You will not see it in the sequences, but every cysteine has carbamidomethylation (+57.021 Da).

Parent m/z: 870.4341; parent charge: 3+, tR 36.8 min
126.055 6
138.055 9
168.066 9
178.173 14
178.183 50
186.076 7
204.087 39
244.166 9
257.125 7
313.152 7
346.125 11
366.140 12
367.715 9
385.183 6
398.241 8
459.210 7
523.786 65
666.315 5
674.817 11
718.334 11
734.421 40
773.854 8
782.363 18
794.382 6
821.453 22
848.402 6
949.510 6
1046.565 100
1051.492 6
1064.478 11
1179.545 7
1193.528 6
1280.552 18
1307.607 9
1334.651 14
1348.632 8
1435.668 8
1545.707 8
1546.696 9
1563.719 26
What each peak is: 244.166 -> y2 | 398.241 -> y4 | 734.421 -> y8 | 367.715 -> y8 2+ | 821.453 -> y9 | 949.510 -> y11 | 1046.565 -> y12 | 523.786 -> y12 2+ | 313.152 -> b4 | 666.315 -> b7 | 794.382 -> b8 | 1051.492 -> b10 | 1179.545 -> b11 | 1307.607 -> b12 | 1435.668 -> b13 | 1563.719 -> b14 | 1545.707 -> b14-H2O | 1546.696 -> b14-NH3 | 257.125 -> int. QQ | 385.183 -> int. QQQ
Interpretation: GGTPPQQQQQ[+0.9840]QQQQPGASPPAAPGPK
Match confidence: possible, 40%
Lower-ranked matches: GGTPPQQQQ[+0.9840]QQQQQPGASPPAAPGPK [possible, 40%]; GGTPPQQQQQQ[+0.9840]QQQPGASPPAAPGPK [unlikely, 10%]
The doubt is over which residue is modified.
Species: Mus musculus | Measured neutral mass: 2608.280 Da

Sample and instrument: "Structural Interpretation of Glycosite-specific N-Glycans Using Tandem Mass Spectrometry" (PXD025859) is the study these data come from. Peptides were produced with trypsin as the protease. MS2 spectra: HCD, acquired on Orbitrap Fusion Lumos.